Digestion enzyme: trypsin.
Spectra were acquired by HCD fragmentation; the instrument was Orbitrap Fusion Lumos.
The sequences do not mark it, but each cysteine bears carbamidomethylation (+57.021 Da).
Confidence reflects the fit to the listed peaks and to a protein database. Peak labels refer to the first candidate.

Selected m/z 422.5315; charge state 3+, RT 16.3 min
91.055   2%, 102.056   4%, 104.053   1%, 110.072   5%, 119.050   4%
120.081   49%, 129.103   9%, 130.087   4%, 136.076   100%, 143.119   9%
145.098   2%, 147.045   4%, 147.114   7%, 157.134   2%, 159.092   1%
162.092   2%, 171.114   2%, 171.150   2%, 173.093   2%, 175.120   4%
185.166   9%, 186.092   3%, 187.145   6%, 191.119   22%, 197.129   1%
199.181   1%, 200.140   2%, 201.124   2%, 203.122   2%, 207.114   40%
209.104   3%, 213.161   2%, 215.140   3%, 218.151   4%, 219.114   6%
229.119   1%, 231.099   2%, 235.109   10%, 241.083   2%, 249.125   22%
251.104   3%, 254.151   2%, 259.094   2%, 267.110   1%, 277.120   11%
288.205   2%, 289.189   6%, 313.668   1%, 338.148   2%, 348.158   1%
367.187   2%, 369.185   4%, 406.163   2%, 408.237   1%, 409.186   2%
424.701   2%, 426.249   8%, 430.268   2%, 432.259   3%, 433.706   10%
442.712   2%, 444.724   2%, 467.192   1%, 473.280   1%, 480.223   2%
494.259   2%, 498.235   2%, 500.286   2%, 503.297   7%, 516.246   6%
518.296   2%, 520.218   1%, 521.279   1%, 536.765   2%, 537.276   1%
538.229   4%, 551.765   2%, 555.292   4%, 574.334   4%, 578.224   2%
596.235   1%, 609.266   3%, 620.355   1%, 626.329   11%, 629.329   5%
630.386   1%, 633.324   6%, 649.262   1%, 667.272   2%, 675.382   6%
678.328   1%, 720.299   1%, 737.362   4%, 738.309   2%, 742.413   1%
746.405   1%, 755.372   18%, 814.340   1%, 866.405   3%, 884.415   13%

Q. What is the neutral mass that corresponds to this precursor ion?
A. 1264.573 Da, the result of (m/z minus 1.00728) times 3.

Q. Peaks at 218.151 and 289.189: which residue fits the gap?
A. A residue mass of 71.037, that of alanine (A), matches the observed gap of 71.038.

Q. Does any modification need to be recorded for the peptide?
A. None to report.

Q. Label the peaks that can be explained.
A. y1+ = 147.114 | y2+ = 218.151 | y3+ = 289.189 | y3++ = 145.098 | y4+ = 426.249 | y5+ = 555.292 | y6+ = 626.329 | y6++ = 313.668 | y7+ = 755.372 | y8+ = 884.415 | y8++ = 442.712 | y9++ = 516.246 | y10++ = 551.765 | b2+ = 235.109 | y1-H2O+ = 129.103 | y1-NH3+ = 130.087 | y2-H2O+ = 200.140 | y2-NH3+ = 201.124 | y4-H2O+ = 408.237 | y5-H2O+ = 537.276 | y7-H2O+ = 737.362 | y7-H2O++ = 369.185 | y8-H2O+ = 866.405 | y8-H2O++ = 433.706 | a2+ = 207.114 | int AF-CO = 191.119 | int HA = 209.104 | int AF = 219.114 | int EE-CO = 231.099 | int EE-H2O = 241.083 | int FE-CO = 249.125 | int EE = 259.094 | int EH = 267.110 | int FE = 277.120 | int AEH = 338.148 | int AFE = 348.158 | int FEE = 406.163 | int AEHA = 409.186 | int EAEH = 467.192 | E immonium = 102.056 | H immonium = 110.072 | F immonium = 120.081 | Y immonium = 136.076

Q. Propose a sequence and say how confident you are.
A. YAFEEAEHAAK [firm]